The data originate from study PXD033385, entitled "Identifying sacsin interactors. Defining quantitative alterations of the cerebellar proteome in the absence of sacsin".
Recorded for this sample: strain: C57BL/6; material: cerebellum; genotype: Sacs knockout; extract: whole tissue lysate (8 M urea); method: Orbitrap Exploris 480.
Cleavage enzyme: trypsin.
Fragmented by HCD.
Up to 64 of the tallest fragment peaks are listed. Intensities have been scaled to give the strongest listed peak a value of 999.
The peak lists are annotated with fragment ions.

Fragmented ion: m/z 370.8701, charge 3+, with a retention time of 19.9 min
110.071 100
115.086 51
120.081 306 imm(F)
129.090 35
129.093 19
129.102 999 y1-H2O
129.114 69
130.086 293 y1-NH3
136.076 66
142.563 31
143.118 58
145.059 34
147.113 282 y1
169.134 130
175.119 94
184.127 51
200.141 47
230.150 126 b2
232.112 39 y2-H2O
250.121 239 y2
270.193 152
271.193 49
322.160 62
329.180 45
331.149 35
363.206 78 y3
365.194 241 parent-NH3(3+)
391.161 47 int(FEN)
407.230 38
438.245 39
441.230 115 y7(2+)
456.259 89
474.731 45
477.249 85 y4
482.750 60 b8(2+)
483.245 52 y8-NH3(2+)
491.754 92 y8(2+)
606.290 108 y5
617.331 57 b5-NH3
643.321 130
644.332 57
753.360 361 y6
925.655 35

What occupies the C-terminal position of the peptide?
Lysine (K)

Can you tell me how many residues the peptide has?
A total of 9 residues.

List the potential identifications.
KTKFENLCK
Probability: 99%

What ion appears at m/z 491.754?
You are looking at y8(2+) at m/z 491.754, which corresponds to the last 8 residues (TKFENLCK), charge 2+.